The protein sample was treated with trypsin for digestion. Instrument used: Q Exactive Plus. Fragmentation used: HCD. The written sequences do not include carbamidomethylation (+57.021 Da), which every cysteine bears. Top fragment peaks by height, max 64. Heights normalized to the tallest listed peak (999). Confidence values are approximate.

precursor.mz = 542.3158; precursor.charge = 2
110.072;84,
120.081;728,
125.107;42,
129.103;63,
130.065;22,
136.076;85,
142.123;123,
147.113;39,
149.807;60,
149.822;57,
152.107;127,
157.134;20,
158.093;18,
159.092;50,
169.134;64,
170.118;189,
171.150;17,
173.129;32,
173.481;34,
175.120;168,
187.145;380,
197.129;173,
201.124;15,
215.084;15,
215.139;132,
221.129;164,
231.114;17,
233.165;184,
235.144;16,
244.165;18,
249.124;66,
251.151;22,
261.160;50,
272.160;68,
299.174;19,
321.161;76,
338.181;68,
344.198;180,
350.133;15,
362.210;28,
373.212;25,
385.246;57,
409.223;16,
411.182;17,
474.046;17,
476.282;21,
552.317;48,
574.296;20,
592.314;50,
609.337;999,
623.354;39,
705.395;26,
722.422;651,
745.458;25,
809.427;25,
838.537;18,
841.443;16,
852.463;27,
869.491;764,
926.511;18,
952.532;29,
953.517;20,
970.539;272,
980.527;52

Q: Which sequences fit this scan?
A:
1. LTFLGK(+86.04)YR - 0.90

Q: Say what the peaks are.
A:
120.081  immonium F
136.076  immonium Y
158.093  y1-17
175.120  y1
187.145  a2
197.129  b2-18
215.139  b2
221.129  internal TF-28
231.114  internal TF-18
233.165  internal FL-28
244.165  internal GK(+86.04)-28
249.124  internal TF
261.160  internal FL
272.160  internal GK(+86.04)
338.181  y2
344.198  b3-18
362.210  b3
385.246  internal LGK(+86.04)
552.317  y3
592.314  y4-17
609.337  y4
705.395  y5-17
722.422  y5
852.463  y6-17
869.491  y6
952.532  y7-18
953.517  y7-17
970.539  y7

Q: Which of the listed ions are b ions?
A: b2 and b3.

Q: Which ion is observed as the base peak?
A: m/z: 609.337 | Ion: y4 | Description: the last 4 residues (GKYR), charge 1+